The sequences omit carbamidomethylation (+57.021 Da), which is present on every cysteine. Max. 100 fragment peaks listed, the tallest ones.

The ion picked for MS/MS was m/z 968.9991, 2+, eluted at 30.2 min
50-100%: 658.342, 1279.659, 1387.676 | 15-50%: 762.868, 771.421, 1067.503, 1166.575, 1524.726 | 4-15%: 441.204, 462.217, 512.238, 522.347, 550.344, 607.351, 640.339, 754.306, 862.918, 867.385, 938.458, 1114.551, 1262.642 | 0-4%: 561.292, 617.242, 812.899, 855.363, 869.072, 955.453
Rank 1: VLTVHGSEDEVIPVEDAK
Estimated probability: 99%
Close rivals: none found
Modifications: none
Molecular formula: C84H137N21O31
Theoretical neutral mass: 1935.9789 Da
Precursor mass error: +2.4 ppm
Fragment assignments: {"y4": 462.217, "int(PVEDA)": 512.238, "b5": 550.344, "y5": 561.292, "b6": 607.351, "b12(2+)": 640.339, "y6": 658.342, "y14(2+)": 762.868, "y7": 771.421, "y16(2+)": 862.918, "b9": 938.458, "b10": 1067.503, "y10": 1114.551, "b11": 1166.575, "b12": 1279.659, "y13": 1387.676, "y14": 1524.726}

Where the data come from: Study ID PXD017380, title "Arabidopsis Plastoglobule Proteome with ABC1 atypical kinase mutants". Sampled organism(s): Arabidopsis thaliana. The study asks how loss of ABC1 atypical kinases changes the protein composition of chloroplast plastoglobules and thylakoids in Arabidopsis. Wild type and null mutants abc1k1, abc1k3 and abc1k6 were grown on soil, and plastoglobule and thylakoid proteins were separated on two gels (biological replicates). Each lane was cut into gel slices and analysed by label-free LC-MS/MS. The sample: strain: Col-0; time: 2.5 weeks growth; medium: soil, 16 hour photoperiod. The digest was prepared with trypsin. MS/MS acquired on Q Exactive.